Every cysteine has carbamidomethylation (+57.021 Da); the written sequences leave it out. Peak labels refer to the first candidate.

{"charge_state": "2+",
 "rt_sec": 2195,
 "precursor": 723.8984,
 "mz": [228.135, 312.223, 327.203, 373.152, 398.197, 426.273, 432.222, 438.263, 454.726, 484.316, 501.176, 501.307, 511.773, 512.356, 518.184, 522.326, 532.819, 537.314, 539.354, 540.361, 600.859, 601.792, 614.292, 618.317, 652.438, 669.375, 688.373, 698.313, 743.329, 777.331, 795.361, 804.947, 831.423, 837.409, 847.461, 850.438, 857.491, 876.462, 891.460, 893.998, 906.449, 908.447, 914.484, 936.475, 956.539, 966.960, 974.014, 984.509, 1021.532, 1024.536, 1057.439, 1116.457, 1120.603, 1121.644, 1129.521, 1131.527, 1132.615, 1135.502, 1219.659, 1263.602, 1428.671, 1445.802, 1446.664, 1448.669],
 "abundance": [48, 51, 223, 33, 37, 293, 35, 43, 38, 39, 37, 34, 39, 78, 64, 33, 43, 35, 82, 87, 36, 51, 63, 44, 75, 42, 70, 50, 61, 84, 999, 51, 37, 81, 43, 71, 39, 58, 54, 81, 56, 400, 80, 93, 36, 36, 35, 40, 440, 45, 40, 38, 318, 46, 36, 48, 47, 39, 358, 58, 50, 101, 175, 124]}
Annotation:
- 795.361: y7
- 1021.532: y9
- 908.447: y8
- 1219.659: y11
- 1120.603: y10
- 426.273: b4
- 327.203: b3
- 539.354: b5
- 652.438: b6
- 614.292: internal PSSGER
- 698.313: y6
- 228.135: b2
- 454.726: y8++
- 522.326: b5-NH3
Putative peptide: NIVVILPSSGERY (prob. 99%)
Elemental formula: C65H107N17O20 | Calculated monoisotopic mass: 1445.7878 Da | Bonds covered: 6 of 12 | Source protein: Cysteine synthase A (cysK, P0ABK6) | Taxon: Escherichia coli | Termini: one end was not made by the enzyme | Residues whose order the peaks leave open: N1-I2, S8-Y13

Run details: The study's record names Saccharomyces cerevisiae and Escherichia coli str. K-12 substr. W3110. Experimental condition: extract: newly synthesised protein eluate (amino acid-blocked streptavidin beads). The digest was prepared with trypsin. Run on Bruker Daltonics timsTOF series.